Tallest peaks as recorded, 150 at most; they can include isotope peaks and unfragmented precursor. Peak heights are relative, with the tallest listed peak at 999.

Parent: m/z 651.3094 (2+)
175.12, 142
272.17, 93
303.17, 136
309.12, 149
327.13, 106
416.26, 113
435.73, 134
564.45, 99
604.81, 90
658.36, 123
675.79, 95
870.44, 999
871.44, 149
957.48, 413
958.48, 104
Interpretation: ESQSPDNQIQR
How sure: secure
PTMs: none
Mass error: +2.7 ppm
Intensity explained: 82%
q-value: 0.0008
Protein match: Transportin-1 (BV898_02439, A0A1W0X872)
Annotated peaks:
ion	m/z
y1	175.12
y2	303.17
b3-H2O	327.13
y3	416.26
y7²⁺	435.73
y5	658.36
y7	870.44
y7 iso1	871.44
y8	957.48
y8 iso1	958.48

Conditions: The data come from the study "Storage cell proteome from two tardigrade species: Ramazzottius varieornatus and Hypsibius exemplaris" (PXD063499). Organisms in this study: Ramazzottius varieornatus and Hypsibius exemplaris. The sample: material: storage cells; treatment: starved 48 h. Digestion: trypsin. The instrument in this experiment was Orbitrap Exploris 480; ions were fragmented by HCD.